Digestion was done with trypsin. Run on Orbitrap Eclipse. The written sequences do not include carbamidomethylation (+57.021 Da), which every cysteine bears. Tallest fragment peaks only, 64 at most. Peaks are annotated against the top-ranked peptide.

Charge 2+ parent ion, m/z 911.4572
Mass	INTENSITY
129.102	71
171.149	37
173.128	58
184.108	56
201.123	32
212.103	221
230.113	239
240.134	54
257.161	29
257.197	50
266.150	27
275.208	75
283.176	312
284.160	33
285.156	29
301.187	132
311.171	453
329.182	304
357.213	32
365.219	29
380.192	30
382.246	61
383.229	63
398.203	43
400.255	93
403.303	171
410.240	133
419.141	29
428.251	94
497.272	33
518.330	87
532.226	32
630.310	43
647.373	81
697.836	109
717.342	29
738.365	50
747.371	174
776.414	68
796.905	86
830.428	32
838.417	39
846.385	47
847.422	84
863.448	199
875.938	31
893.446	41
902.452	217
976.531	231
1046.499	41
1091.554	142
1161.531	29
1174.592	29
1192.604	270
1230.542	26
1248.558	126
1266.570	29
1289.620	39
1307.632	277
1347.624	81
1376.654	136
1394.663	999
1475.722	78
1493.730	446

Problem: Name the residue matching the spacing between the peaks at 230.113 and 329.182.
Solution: Gap of 99.069 observed, consistent with residue mass 99.068 for valine (V).

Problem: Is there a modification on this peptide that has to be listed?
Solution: No reportable modification.

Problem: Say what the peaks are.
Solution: y1-H2O at 129.102 | int(TV-CO) at 173.128 | int(TV) at 201.123 | b3-H2O at 212.103 | b3 at 230.113 | y2-H2O at 257.197 | y2 at 275.208 | a4 at 301.187 | b4-H2O at 311.171 | b4 at 329.182 | int(GTVV) at 357.213 | a5 at 400.255 | y3 at 403.303 | b5-H2O at 410.240 | int(SDTD) at 419.141 | b5 at 428.251 | b6-H2O at 497.272 | y4 at 518.330 | b7 at 630.310 | y5 at 647.373 | y12^2 at 697.836 | y13-H2O^2 at 738.365 | y13^2 at 747.371 | y6 at 776.414 | y14^2 at 796.905 | b9 at 846.385 | y15^2 at 847.422 | y7 at 863.448 | y16^2 at 875.938 | prec-H2O^2 at 902.452 | y8 at 976.531 | b11 at 1046.499 | y9 at 1091.554 | y10-H2O at 1174.592 | y10 at 1192.604 | y11-H2O at 1289.620 | y11 at 1307.632 | y12-H2O at 1376.654 | y12 at 1394.663 | y13-H2O at 1475.722 | y13 at 1493.730

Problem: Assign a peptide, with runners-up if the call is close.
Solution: AGTVVSDTDLSEEDKKK
Est. probability: 99%

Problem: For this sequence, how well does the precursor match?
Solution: The calculated m/z is 911.4575, so the error is -0.3 ppm.

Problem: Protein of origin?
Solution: Chloroplast protein import component Toc159 (Q9LKR1, Pisum sativum), residues 743 to 759 (other genes whose proteins hold it: 3).

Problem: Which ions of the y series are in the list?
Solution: y2, y3, y4, y5, y6, y7, y8, y9, y10, y11, y12, y13, y14, y15 and y16.

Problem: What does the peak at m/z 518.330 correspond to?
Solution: The identity of the m/z 518.330 peak is y4: the last 4 residues (DKKK), charge 1+.